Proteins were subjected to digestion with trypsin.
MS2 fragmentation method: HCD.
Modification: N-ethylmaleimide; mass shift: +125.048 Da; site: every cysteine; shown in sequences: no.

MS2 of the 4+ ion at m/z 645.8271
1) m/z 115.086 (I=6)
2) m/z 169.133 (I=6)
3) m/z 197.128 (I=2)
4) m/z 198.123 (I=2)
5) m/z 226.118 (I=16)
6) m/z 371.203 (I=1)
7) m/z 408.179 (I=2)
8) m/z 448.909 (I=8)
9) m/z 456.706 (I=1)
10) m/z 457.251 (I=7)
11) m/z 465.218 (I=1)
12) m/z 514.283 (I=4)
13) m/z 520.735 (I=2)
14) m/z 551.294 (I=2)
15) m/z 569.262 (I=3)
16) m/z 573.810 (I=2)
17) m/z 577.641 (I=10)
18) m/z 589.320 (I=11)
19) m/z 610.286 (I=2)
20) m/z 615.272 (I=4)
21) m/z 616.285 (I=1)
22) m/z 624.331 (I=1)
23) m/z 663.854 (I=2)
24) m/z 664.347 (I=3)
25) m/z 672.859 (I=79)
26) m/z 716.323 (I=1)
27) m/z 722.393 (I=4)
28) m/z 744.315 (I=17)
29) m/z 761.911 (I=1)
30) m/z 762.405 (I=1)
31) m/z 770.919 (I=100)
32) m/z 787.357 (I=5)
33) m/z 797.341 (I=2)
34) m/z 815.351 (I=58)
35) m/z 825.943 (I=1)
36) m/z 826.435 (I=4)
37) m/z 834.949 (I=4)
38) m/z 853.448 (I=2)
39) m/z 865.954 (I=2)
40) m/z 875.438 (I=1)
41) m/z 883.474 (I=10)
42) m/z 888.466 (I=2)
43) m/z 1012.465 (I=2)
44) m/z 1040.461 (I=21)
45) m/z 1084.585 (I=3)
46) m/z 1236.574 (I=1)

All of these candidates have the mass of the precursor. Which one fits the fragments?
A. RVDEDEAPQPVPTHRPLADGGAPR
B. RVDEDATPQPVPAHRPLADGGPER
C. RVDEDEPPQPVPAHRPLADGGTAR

A, i.e. RVDEDEAPQPVPTHRPLADGGAPR. Matches among the b and y ions: 22 for A, 4 for B and 3 for C.

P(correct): 0.99
Assignments: 169.133 = int(PV-CO) | 197.128 = int(PV) | 198.123 = int(PQ-CO) | 226.118 = int(PQ) | 371.203 = b3 | 408.179 = b7++ | 448.909 = y13+++ | 456.706 = b8++ | 457.251 = y5 | 514.283 = y15+++ | 520.735 = b9++ | 569.262 = b10++ | 573.810 = y11++ | 589.320 = y17+++ | 610.286 = b11-NH3++ | 615.272 = b5 | 624.331 = y12++ | 663.854 = y13-H2O++ | 664.347 = y13-NH3++ | 672.859 = y13++ | 716.323 = a6 | 722.393 = y14++ | 744.315 = b6 | 761.911 = y15-H2O++ | 762.405 = y15-NH3++ | 770.919 = y15++ | 787.357 = a7 | 797.341 = b7-H2O | 815.351 = b7 | 825.943 = y16-H2O++ | 826.435 = y16-NH3++ | 834.949 = y16++ | 853.448 = y9 | 883.474 = y17++ | 1012.465 = a9 | 1040.461 = b9 | 1236.574 = b11